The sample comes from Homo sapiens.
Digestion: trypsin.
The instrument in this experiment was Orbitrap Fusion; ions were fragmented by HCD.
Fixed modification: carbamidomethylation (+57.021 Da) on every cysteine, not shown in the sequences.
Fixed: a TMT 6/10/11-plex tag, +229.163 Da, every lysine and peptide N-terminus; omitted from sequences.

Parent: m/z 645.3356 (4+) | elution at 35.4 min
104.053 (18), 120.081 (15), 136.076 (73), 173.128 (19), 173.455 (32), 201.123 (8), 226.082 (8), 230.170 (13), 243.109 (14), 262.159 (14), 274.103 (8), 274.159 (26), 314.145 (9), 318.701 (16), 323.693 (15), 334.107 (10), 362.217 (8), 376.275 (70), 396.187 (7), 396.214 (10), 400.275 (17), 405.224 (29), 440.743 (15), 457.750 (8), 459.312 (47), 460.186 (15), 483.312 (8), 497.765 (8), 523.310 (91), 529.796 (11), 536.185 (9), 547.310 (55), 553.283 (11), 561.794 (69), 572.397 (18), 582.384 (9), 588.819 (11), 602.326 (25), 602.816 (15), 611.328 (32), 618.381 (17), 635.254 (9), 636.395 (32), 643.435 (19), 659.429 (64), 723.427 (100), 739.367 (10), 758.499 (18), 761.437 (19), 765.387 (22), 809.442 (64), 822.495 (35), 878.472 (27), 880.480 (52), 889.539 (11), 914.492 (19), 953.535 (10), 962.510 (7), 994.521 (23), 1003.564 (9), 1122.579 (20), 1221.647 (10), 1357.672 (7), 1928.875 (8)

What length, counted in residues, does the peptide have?
Residue count: 19.

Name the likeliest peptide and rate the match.
1. GLM[+15.9949]VYANQVASDMMVSLM[+15.9949]K [confident, 99%]

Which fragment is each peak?
104.053 (imm M), 136.076 (imm Y), 173.128 (internal-SL-CO), 201.123 (internal-SL), 230.170 (whole tag), 243.109 (internal-NQ), 262.159 (y2^2+), 274.103 (internal-ASD), 314.145 (internal-ANQ), 318.701 (y3^2+), 334.107 (internal-SDM), 362.217 (y4^2+), 376.275 (y1), 400.275 (b2), 459.312 (y2-CH4SO), 483.312 (b3-CH4SO), 523.310 (y2), 547.310 (b3), 572.397 (y3-CH4SO), 582.384 (b4-CH4SO), 618.381 (y3-H2O), 636.395 (y3), 659.429 (y4-CH4SO), 723.427 (y4), 758.499 (y5-CH4SO), 809.442 (b5), 822.495 (y5), 880.480 (b6), 889.539 (y6-CH4SO), 953.535 (y6), 994.521 (b7), 1122.579 (b8), 1221.647 (b9), 1357.672 (y10)

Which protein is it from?
A-kinase anchor protein 4 (AKAP4, Q5JQC9), residues 332 to 350.

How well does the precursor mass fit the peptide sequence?
From the calculated m/z, 645.3343, an error of +2.0 ppm follows.

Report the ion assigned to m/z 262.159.
The peak at m/z 262.159 is assigned to y2^2+, which represents the last 2 residues (MK), charge 2+.

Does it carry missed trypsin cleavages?
No.